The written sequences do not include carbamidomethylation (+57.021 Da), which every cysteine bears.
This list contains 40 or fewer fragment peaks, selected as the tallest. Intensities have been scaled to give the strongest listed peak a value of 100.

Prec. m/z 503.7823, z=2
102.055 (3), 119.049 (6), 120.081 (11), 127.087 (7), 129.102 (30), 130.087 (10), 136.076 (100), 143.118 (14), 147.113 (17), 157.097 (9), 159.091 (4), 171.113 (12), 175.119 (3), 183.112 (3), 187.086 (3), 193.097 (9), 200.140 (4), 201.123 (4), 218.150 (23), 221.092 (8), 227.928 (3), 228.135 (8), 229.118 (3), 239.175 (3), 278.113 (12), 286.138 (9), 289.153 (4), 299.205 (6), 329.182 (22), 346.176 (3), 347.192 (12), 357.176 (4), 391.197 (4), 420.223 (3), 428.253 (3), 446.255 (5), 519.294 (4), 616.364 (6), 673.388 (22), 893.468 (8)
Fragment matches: immonium Y at 136.076, y1-H2O+ at 129.102, y2+ at 218.150, y7+ at 673.388, y3-H2O+ at 329.182, y1+ at 147.113, a2+ at 143.118, internal GYG at 278.113, y3+ at 347.192, b2+ at 171.113, y1-NH3+ at 130.087, internal GY-CO at 193.097, internal GV at 157.097, internal GVE at 286.138, y9+ at 893.468, internal GY at 221.092, internal GLG at 228.135, y6+ at 616.364, y4+ at 446.255, internal GVEA at 357.176, b4+ at 391.197, y2-H2O+ at 200.140, y2-NH3+ at 201.123, internal VE at 229.118, immonium E at 102.055, y4-H2O+ at 428.253
Match: LGYGLGVEAK
Probability correct: 0.99
Mods: none | Formula: C46H75N11O14 | Calculated monoisotopic mass: 1005.5495 Da | Bonds covered: 8 of 9 | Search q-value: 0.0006 | Neutral mass: 1005.550 Da | Order not fixed by the main ion series: L5-G6

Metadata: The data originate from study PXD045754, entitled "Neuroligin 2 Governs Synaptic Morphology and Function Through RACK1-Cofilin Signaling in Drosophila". Organism: Drosophila melanogaster. Experimental condition: extract: affinity pull-down. The proteins were cleaved with trypsin. MS/MS on Q Exactive, fragmentation by HCD.